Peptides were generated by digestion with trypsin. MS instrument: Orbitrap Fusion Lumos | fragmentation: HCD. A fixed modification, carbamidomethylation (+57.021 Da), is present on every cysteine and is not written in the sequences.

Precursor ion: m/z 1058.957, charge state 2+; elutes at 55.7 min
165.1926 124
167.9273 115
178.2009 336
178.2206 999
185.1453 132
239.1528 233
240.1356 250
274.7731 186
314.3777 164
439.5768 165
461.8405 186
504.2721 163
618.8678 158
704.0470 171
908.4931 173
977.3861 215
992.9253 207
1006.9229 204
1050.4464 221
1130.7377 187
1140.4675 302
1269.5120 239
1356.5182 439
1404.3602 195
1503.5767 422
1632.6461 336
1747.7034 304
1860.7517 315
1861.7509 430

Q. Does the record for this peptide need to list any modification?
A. No, none.

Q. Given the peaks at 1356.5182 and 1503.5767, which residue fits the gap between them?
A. The gap equals 147.0585 and corresponds to phenylalanine (F), which has a residue mass of 147.0684.

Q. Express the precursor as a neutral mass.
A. With 1.00728 as the proton mass, (m/z − 1.00728) × 2 = 2115.899 Da.

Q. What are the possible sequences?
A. KQLDEFSEYMRTHGCES
How sure: 99%

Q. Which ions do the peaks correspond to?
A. b2-H2O+ at 239.1528, b2-NH3+ at 240.1356, y8+ at 977.3861, parent-NH3++ at 1050.4464, y9+ at 1140.4675, y10+ at 1269.5120, y11+ at 1356.5182, y12+ at 1503.5767, y13+ at 1632.6461, y14+ at 1747.7034, y15+ at 1860.7517, y15+ 13C at 1861.7509

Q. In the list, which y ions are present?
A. y8, y9, y10, y11, y12, y13, y14 and y15.

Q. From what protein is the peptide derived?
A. NTR domain-containing protein (EGK_10081, F7GQP7), residues 129 to 145; it is shared, with other genes numbering 1.

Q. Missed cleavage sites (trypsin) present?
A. Yes: after K1 and R11 (2 in all).